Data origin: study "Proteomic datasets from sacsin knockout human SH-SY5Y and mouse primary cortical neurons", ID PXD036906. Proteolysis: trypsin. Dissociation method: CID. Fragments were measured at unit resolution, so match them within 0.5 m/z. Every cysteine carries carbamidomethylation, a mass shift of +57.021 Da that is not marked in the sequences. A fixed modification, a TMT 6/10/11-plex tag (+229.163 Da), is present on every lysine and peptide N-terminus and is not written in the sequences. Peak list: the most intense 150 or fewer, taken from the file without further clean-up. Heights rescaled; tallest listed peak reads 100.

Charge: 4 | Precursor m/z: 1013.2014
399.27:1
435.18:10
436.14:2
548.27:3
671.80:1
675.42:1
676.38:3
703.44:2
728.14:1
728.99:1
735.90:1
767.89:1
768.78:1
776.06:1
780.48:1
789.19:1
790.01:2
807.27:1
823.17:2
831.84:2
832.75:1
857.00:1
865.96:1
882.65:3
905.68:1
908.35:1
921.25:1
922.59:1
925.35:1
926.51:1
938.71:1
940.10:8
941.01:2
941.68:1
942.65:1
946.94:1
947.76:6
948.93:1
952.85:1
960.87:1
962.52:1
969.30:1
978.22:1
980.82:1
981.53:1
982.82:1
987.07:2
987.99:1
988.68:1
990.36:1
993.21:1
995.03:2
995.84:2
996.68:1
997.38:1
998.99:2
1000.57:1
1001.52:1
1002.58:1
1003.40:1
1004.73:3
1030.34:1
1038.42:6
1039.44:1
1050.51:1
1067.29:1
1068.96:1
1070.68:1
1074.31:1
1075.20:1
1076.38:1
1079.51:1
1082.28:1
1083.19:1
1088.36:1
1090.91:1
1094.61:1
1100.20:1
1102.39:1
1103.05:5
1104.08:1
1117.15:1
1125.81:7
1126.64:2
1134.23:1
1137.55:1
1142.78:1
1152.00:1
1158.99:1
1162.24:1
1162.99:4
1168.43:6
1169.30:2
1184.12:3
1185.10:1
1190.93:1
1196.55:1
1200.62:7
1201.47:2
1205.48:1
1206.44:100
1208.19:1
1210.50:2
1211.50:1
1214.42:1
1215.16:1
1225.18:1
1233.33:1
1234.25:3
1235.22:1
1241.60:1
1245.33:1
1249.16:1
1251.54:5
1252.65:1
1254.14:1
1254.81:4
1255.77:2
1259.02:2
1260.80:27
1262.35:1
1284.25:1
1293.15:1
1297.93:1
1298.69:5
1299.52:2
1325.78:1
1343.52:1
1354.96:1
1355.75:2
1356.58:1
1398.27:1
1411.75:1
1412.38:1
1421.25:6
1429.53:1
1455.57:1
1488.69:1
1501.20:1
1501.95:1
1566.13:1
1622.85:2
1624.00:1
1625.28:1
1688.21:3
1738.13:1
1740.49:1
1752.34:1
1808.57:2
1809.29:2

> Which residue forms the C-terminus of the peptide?
Arginine (R).

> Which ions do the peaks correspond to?
435.18 is y3, 436.14 is y3 13C, 548.27 is y4, 676.38 is y5, 831.84 is b11++, 882.65 is b12++, 940.10 is b13++, 1184.12 is b17++, 1210.50 is y9, 1211.50 is y9 13C, 1260.80 is b8-NH3

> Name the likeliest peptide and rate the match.
  IEDNEFHYQEQTDPVEYVENMCENMQLYPR - 0.99

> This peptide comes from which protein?
Nardilysin (Nrdc, Q8BHG1), residues 559 to 588.

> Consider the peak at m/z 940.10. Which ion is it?
m/z 940.10 is assigned as b13++, that is, the first 13 residues (IEDNEFHYQEQTD), charge 2+.

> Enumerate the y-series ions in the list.
y3, y4, y5 and y9.

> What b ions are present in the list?
b11, b12, b13 and b17.